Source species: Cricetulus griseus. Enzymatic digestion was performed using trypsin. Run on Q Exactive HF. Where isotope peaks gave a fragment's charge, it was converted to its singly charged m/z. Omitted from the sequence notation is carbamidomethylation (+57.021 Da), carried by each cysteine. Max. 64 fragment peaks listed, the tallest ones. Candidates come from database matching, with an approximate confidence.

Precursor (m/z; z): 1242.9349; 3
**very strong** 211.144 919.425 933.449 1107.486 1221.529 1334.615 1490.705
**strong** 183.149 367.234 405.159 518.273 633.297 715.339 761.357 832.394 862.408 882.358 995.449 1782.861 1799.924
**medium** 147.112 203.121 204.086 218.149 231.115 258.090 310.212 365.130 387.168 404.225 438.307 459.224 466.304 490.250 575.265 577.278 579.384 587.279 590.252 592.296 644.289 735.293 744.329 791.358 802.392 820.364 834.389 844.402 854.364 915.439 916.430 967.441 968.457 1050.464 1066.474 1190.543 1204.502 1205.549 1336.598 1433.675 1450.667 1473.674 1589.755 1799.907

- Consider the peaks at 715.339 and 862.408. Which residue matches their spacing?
  The interval measures 147.069 and matches phenylalanine (F), residue mass 147.068.

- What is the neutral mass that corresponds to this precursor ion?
  3725.783 Da, obtained as 3 × (m/z − 1.00728).

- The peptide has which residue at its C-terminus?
  Lysine, K.

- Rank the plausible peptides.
  MVIDQGAFAPCFLGCFLPLVGVLNGMSAQDNWAK
P(correct): 99%

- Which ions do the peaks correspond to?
  147.112 y1+, 183.149 internal-LP-CO, 203.121 a2+, 211.144 internal-LP, 218.149 y2+, 231.115 b2+, 258.090 internal-PC, 310.212 internal-PLV, 365.130 internal-GCF, 367.234 internal-PLVG, 404.225 y3+, 405.159 internal-PCF, 459.224 b4+, 466.304 internal-PLVGV, 518.273 y4+, 575.265 internal-PCFLG, 579.384 internal-PLVGVL, 587.279 b5+, 633.297 y5+, 715.339 b7+, 735.293 internal-PCFLGC, 744.329 y6-NH3+, 761.357 y6+, 832.394 y7+, 844.402 b8-H2O+, 862.408 b8+, 915.439 b9-H2O+, 916.430 b9-NH3+, 919.425 y8+, 933.449 b9+, 1050.464 y9+, 1107.486 y10+, 1190.543 b11+, 1204.502 y11-NH3+, 1221.529 y11+, 1334.615 y12+, 1433.675 y13+, 1450.667 b13+, 1473.674 y14-NH3+, 1490.705 y14+, 1589.755 y15+, 1782.861 y17-NH3+, 1799.907 y17+